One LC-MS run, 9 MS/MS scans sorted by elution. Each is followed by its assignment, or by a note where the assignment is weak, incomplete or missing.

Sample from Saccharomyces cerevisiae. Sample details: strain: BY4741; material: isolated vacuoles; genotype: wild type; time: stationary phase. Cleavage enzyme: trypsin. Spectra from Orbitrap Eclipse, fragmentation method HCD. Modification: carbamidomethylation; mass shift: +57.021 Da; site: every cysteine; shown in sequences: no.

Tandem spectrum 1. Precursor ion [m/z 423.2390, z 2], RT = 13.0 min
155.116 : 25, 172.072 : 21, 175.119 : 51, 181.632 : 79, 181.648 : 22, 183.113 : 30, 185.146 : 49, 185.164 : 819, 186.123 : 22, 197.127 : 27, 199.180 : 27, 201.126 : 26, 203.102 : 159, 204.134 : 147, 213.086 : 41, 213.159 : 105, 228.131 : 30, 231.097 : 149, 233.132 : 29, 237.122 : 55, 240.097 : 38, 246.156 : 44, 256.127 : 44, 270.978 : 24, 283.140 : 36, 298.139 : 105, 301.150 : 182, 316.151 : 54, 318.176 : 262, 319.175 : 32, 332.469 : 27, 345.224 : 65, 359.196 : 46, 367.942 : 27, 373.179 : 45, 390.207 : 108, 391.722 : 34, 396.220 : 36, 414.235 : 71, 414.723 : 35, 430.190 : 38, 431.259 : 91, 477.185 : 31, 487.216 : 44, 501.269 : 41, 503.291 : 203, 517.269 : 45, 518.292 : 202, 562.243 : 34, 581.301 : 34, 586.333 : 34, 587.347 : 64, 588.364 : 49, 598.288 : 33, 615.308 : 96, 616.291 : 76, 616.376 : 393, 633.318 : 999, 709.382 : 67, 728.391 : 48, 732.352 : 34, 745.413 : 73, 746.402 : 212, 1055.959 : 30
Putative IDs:
1. VIDSLNGK: confident, 99%
Peak identities: 172.072 int(NG) | 185.164 a2+ | 186.123 y2-H2O+ | 204.134 y2+ | 213.159 b2+ | 298.139 int(IDS-H2O) | 301.150 y3-NH3+ | 316.151 int(IDS) | 318.176 y3+ | 414.235 precursor-H2O++ | 414.723 precursor-NH3++ | 430.190 int(DSLN) | 431.259 y4+ | 501.269 y5-NH3+ | 518.292 y5+ | 615.308 y6-H2O+ | 616.291 y6-NH3+ | 633.318 y6+ | 728.391 y7-H2O+ | 746.402 y7+

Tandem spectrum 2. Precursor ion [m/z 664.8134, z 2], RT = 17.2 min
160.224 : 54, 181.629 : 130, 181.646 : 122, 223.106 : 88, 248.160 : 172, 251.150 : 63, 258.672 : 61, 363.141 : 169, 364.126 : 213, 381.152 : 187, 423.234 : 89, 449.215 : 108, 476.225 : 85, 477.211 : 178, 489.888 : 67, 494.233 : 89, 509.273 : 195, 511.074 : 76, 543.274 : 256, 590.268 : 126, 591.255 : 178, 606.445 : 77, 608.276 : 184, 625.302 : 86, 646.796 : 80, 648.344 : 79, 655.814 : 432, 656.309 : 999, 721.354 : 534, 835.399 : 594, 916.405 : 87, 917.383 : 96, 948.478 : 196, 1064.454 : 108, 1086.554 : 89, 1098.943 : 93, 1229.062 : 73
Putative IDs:
1. QDHINPDNFTK: confident, 99%
Peak identities: 248.160 y2+ | 251.150 int(HI) | 363.141 b3-H2O+ | 364.126 b3-NH3+ | 381.152 b3+ | 476.225 b4-H2O+ | 477.211 b4-NH3+ | 494.233 b4+ | 509.273 y4+ | 543.274 y9++ | 590.268 b5-H2O+ | 591.255 b5-NH3+ | 608.276 b5+ | 655.814 precursor-H2O++ | 656.309 precursor-NH3++ | 721.354 y6+ | 835.399 y7+ | 916.405 b8-H2O+ | 917.383 b8-NH3+ | 948.478 y8+ | 1064.454 b9-NH3+

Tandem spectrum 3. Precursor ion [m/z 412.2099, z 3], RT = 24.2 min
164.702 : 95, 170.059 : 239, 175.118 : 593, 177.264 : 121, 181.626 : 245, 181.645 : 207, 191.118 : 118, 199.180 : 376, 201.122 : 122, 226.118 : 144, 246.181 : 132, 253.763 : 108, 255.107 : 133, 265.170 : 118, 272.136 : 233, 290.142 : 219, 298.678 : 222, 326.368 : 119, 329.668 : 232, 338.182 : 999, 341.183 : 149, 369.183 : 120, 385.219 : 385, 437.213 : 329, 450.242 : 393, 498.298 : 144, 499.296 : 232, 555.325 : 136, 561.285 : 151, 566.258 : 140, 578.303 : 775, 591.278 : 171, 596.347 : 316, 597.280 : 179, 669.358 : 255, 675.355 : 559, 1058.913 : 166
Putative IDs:
1. DRIIGNEFDR: confident, 99%
Peak identities: 175.118 y1+ | 255.107 b2-NH3+ | 272.136 b2+ | 290.142 y2+ | 385.219 b3+ | 437.213 y3+ | 498.298 b4+ | 555.325 b5+ | 566.258 y4+ | 669.358 b6+

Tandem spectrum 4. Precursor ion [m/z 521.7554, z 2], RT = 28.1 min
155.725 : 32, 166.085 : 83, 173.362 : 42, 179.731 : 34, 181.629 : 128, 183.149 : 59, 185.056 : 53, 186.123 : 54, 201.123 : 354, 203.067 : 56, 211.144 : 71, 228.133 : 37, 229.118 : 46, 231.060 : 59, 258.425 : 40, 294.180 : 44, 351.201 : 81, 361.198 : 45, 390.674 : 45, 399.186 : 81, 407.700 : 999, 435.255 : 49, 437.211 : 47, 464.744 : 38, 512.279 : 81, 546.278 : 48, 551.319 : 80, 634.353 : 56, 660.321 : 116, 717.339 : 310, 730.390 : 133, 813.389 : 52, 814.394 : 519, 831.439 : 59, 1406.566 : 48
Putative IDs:
1. DLPGNNAWR: confident, 99%
Peak identities: 183.149 int(LP-CO) | 201.123 a2+ | 211.144 int(LP) | 229.118 b2+ | 361.198 y2+ | 399.186 y7-NH3++ | 407.700 y7++ | 546.278 y4+ | 660.321 y5+ | 717.339 y6+ | 814.394 y7+

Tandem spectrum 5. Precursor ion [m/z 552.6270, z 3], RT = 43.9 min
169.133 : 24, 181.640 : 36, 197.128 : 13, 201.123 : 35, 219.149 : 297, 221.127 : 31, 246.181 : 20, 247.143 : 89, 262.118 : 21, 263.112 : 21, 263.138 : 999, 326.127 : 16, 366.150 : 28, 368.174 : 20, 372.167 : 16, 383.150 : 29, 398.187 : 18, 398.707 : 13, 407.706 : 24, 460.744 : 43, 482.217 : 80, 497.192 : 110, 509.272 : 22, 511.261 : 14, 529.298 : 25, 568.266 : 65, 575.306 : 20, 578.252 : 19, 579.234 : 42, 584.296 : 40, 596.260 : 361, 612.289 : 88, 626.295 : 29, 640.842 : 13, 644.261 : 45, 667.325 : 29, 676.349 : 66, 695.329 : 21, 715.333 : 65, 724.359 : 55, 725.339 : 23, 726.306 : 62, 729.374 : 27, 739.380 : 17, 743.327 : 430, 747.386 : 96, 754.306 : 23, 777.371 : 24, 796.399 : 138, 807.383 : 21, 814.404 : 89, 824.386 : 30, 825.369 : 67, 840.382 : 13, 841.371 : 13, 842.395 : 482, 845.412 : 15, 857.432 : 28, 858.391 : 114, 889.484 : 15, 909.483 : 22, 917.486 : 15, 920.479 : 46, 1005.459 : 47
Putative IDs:
1. M(ox)HLIDLGIATEAEVK: fairly confident, 90%
Peak identities: 246.181 y2+ | 398.187 b3+ | 398.707 b7++ | 511.261 b4+ | 575.306 y5+ | 626.295 b5+ | 676.349 y6+ | 729.374 y7-H2O+ | 739.380 b6+ | 747.386 y7+ | 796.399 b7+ | 909.483 b8+ | 917.486 y9+

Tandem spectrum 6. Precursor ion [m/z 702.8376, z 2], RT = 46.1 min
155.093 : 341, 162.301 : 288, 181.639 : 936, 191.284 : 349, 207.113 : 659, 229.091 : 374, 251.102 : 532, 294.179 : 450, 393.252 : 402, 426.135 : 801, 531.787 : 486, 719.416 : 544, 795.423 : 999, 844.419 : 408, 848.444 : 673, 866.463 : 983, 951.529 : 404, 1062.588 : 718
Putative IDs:
1. DYM(ox)LASESVVFK: fairly confident, 90%
Peak identities: 251.102 a2+ | 294.179 y2+ | 393.252 y3+ | 426.135 b3+ | 795.423 y7+ | 848.444 y8-H2O+ | 866.463 y8+ | 1062.588 y10-CH4SO+

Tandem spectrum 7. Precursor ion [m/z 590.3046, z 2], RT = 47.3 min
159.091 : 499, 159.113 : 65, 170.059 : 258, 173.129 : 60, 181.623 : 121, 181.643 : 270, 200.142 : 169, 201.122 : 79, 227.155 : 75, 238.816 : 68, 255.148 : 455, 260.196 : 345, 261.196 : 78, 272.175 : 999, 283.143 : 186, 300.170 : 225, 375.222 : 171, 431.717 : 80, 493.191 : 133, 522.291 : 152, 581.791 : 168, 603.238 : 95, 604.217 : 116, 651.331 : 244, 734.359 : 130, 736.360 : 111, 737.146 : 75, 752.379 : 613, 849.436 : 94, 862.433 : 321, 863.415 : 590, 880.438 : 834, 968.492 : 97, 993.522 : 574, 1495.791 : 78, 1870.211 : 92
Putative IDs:
1. WLQTEFDLK: confident, 99%
Peak identities: 159.091 immonium W | 260.196 y2+ | 272.175 a2+ | 300.170 b2+ | 375.222 y3+ | 431.717 y7-H2O++ | 493.191 int(TEFD) | 522.291 y4+ | 581.791 precursor-NH3++ | 651.331 y5+ | 752.379 y6+ | 862.433 y7-H2O+ | 863.415 y7-NH3+ | 880.438 y7+ | 993.522 y8+

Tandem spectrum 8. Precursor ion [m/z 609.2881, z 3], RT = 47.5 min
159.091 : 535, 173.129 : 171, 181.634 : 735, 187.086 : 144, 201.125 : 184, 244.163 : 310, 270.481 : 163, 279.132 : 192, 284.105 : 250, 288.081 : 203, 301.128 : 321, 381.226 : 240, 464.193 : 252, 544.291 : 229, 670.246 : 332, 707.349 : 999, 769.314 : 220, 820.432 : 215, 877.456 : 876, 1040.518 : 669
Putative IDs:
1. WNVGDDVYGIYYHPK: confident, 99%
Peak identities: 159.091 immonium W | 244.163 y2+ | 284.105 b2-NH3+ | 288.081 int(GDD) | 301.128 b2+ | 381.226 y3+ | 464.193 int(YYH) | 544.291 y4+ | 670.246 b6-NH3+ | 707.349 y5+ | 769.314 b7-NH3+ | 820.432 y6+ | 877.456 y7+ | 1040.518 y8+

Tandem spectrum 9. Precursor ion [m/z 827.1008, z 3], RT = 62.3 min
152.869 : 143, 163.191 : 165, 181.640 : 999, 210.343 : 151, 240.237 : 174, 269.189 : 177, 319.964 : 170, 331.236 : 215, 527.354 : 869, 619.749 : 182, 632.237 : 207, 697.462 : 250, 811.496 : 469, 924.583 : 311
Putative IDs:
1. IGEGSFGVLFEGTNM(ox)INGLPVAIK: tentative, 60%
2. something unlisted: tentative, 40%
Peak identities: 331.236 y3+ | 527.354 y5+ | 697.462 y7+ | 811.496 y8+ | 924.583 y9+